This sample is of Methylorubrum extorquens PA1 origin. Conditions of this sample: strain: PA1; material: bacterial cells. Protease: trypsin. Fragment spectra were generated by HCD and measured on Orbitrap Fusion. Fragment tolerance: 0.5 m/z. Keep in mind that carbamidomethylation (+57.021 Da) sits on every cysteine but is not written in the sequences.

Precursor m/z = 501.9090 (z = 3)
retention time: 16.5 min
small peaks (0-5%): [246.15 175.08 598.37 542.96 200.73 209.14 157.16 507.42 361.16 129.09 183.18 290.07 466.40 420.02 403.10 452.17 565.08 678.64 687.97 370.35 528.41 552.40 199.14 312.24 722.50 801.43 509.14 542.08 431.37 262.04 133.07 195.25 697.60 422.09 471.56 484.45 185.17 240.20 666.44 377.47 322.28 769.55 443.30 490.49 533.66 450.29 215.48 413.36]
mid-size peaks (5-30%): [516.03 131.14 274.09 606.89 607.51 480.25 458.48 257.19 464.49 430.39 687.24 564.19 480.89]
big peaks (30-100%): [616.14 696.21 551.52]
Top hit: LCEAAGYGHDRVR
Estimated confidence: almost certain, 99%
PTMs: only the fixed ones
Molecular formula: C62H98N22O20S
Matched intensity: 64%
Bond coverage: 5 of 12
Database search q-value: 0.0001
Protein: Histidine--tRNA ligase (hisS, A0AAX3WJ73)
Protein positions: 289-301
Taxon: Methylorubrum extorquens
Observed mass: 1502.705 Da
Residues the ladder does not order: C2-E3, A5-D10, R11-V12
Fragment annotation: 157.16 y1-H2O; 175.08 y1; 246.15 a2; 274.09 y2 or b2; 403.10 b3; 430.39 y3; 431.37 y3 13C; 516.03 y9++; 551.52 y10++; 606.89 b11-H2O++ or y11-H2O++; 616.14 y11++ or b11++; 696.21 y12++